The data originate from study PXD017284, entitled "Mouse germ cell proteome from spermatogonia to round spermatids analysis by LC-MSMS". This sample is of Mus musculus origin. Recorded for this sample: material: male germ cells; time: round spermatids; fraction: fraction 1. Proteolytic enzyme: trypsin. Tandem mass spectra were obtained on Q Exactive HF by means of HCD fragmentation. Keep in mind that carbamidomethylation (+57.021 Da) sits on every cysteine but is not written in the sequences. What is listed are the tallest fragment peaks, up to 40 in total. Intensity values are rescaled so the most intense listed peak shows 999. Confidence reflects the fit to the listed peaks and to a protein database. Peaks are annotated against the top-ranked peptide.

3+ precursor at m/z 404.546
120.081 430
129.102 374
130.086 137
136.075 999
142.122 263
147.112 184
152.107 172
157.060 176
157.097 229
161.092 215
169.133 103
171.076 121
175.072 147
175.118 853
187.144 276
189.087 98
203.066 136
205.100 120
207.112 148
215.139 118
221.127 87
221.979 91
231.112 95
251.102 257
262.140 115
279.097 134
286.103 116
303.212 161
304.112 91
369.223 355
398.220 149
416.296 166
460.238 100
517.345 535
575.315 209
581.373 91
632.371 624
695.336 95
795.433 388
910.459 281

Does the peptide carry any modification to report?
None.

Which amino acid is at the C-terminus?
Residue: arginine (R).

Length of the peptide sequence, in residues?
10 residues in total.

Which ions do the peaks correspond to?
136.08 (imm(Y)), 161.09 (internal-TS-CO), 171.08 (internal-TS-H2O), 175.07 (internal-SD-CO), 175.12 (y1), 187.14 (a2), 189.09 (internal-TS), 203.07 (internal-SD), 215.14 (b2), 251.10 (internal-DY-CO), 279.10 (internal-DY), 286.10 (internal-TSD-H2O), 303.21 (y2), 304.11 (internal-TSD), 398.22 (y6++), 416.30 (y3), 517.35 (y4), 632.37 (y5), 795.43 (y6), 910.46 (y7)

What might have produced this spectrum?
LTSDYDTLKR
Confidence in the match: 0.99

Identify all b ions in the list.
b2.

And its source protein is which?
Intraflagellar transport protein 74 homolog (Ift74, Q8BKE9), residues 522 to 531.

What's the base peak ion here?
m/z: 136.075 | Ion: imm(Y) | Description: the immonium ion of tyrosine